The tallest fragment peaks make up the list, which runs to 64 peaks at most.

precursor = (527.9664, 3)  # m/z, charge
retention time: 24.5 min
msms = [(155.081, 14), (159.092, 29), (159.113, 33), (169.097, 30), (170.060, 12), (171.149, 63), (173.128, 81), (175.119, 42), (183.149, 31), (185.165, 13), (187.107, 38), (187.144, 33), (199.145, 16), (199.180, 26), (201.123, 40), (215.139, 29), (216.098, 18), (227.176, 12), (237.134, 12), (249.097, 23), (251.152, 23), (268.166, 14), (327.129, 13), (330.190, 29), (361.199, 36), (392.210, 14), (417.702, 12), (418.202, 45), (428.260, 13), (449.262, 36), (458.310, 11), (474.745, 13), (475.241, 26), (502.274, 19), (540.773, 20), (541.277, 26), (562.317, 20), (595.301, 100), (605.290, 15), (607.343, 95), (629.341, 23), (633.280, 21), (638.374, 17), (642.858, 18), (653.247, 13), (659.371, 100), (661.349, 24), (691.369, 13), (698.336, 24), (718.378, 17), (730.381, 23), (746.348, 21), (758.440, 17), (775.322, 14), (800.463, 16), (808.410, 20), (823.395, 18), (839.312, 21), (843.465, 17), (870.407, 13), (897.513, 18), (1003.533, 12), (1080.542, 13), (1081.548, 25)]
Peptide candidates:
  SLPAPLDHINLHVR [0.90]
Backbone bonds with an ion: 6 of 13; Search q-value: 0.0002; Observed mass: 1580.877 Da
Peak annotations: a2 173.128; y1 175.119; b2 201.123; y8²⁺ 502.274; y10²⁺ 607.343; y5 638.374; y11²⁺ 642.858; y8 1003.533

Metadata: The peptides result from digestion with trypsin. Which instrument and fragmentation? Orbitrap Exploris 240 and HCD.